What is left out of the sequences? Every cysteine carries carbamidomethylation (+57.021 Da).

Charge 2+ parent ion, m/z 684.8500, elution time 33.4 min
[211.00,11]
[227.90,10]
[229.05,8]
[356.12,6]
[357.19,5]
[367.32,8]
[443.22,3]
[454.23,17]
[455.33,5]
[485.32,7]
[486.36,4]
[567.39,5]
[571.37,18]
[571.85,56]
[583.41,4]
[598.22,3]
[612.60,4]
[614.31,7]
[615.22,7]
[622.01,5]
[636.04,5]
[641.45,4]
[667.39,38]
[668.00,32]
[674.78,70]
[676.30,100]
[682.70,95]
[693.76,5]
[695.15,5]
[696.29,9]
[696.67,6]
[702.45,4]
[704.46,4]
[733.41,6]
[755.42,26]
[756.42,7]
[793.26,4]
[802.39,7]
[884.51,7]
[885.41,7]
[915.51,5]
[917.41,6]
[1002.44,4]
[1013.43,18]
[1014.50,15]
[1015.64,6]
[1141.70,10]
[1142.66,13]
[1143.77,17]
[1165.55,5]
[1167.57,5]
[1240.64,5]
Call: VQKEESTLSYGK
Probability correct: 99%
Other possibilities: none close
Chemical formula: C59H97N15O22; Explained intensity: 23%; Cleavages seen: 8 of 11; Source protein: DNA-directed RNA polymerase subunit alpha (rpoA, S7T9I8); Location: 20-31; Observed mass: 1367.685 Da; Residues whose order the peaks leave open: V1-Q2, S6-T7, G11-K12
Ions assigned: 211.00 = b(2)-17, 356.12 = b(3), 367.32 = y(3), 454.23 = y(4), 455.33 = y(4) 13C, 485.32 = b(4), 567.39 = y(5), 571.37 = y(10)^2, 614.31 = b(5), 755.42 = y(7), 756.42 = y(7) 13C, 802.39 = b(7), 884.51 = y(8), 915.51 = b(8), 1002.44 = b(9), 1013.43 = y(9), 1141.70 = y(10), 1165.55 = b(10)

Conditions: Sample source (organism): Desulfococcus multivorans DSM 2059. Sample conditions: strain: 1be1 (DSM 2059); material: cells; extract: whole-cell lysate, tryptic digest (soluble proteins, shotgun). The proteins underwent trypsin digestion. The instrument in this experiment was Bruker Daltonics amaZon series. The fragment scans are low resolution (about ±0.5 m/z).